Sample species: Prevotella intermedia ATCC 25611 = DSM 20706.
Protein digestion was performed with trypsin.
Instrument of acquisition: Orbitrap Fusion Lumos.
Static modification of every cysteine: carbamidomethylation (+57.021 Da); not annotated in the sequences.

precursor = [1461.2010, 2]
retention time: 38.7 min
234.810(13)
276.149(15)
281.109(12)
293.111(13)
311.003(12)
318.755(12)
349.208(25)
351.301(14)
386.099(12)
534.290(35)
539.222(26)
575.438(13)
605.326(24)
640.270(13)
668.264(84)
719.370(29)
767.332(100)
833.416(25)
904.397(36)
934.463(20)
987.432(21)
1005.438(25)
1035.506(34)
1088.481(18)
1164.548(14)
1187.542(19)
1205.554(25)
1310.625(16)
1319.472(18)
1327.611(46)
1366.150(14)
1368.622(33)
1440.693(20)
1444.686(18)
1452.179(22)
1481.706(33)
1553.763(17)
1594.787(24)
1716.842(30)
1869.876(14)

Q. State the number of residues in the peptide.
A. It has 26 residues.

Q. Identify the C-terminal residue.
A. Residue: lysine (K).

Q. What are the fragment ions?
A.
349.21  y3+
534.29  y5+
605.33  y6+
719.37  y7+
833.42  y8+
934.46  y9+
1035.51  y10+
1164.55  y11+
1327.61  y12+
1440.69  y13+
1716.84  y15+
539.22  b5+
668.26  b6+
767.33  b7+
904.40  b8+
1005.44  b9+
1205.55  b11+
1368.62  b12+
1481.71  b13+
1594.79  b14+
987.43  b9-H2O+
1088.48  b10-H2O+
1187.54  b11-H2O+
1869.88  b16-NH3+
640.27  a6+
293.11  internal YE

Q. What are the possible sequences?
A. {"NTADHEVHTTVYLIYETTNNAGQTTK": 0.99}

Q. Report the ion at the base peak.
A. m/z 767.332, ion b7+, the first 7 residues (NTADHEV), charge 1+.

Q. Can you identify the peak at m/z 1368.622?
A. For m/z 1368.622, the assignment is b12+: the first 12 residues (NTADHEVHTTVY), charge 1+.